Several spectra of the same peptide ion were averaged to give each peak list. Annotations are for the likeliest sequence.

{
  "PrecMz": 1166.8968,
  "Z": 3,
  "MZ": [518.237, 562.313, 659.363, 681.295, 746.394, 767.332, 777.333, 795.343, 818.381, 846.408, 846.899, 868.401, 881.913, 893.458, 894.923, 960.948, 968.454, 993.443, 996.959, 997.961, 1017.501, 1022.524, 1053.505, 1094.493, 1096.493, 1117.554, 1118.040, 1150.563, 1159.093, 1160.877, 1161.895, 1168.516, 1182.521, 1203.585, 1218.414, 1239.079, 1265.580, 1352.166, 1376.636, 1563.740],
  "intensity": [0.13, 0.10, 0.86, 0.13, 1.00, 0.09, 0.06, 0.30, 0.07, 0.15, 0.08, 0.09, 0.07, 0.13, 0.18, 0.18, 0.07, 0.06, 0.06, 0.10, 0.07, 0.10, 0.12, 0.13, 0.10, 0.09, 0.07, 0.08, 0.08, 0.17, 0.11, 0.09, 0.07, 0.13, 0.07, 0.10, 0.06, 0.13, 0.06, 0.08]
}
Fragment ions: 746.394 -> y7, 659.363 -> y6, 795.343 -> b7, 1160.877 -> precursor-18^3, 681.295 -> b6, 518.237 -> b5, 1094.493 -> b10, 893.458 -> y8, 562.313 -> y5, 1563.740 -> y14, 1150.563 -> y22-18^2, 846.899 -> y15^2, 1265.580 -> y11, 777.333 -> b7-18, 993.443 -> b9, 1376.636 -> y12-17
Best hit: TESSIYNPTTSPSVIASAQ[Deamidated]GLQNEEFSPSQLSK
Confidence: medium, 70%
Other possibilities: TESSIYN[Deamidated]PTTSPSVIASAQGLQNEEFSPSQLSK, very low, 20%
The fragments leave the site open.

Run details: Taxon: Zea mays. Peptide fragmentation: CID.